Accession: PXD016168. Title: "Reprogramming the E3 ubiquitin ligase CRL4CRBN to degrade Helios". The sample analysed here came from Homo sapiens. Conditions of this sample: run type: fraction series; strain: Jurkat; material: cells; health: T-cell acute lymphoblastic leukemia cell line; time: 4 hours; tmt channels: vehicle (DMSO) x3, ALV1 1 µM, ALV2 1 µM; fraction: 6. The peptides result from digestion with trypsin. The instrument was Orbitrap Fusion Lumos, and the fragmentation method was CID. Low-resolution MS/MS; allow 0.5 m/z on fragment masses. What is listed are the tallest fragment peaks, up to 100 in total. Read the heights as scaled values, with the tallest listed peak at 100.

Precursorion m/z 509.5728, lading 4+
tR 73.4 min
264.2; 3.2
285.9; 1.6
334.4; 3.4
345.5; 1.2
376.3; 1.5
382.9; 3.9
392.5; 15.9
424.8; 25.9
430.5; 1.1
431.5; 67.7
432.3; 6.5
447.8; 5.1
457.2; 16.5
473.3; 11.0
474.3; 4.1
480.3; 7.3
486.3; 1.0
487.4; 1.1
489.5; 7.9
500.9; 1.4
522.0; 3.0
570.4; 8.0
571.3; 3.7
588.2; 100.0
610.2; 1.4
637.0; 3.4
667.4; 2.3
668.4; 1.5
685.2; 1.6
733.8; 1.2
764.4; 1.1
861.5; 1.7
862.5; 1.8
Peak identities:
334.4 y4++
382.9 y5++
431.5 y6++
473.3 y2+
474.3 y2+ M+1
570.4 y3+
571.3 y3+ M+1
588.2 b6++
667.4 y4+
861.5 y6+
Putative IDs:
1. [TMT6plex]-LAFQQK[TMT6plex]PPPPPK[TMT6plex] (high)
PTMs: a TMT 6/10/11-plex tag on the N-terminus, a TMT 6/10/11-plex tag on K6 and a TMT 6/10/11-plex tag on K12
Elemental formula: C89[13C]12H162N19[15N]3O21
Calculated mass: 2034.2599 Da
Backbone bonds with an ion: 5 of 11
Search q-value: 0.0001
Protein: ATP-dependent clpX-like chaperone, mitochondrial (CLPX, O76031)
Organism: Homo sapiens
Neutral mass: 2034.262 Da
Residues whose order the peaks leave open: L1-K6, P11-K12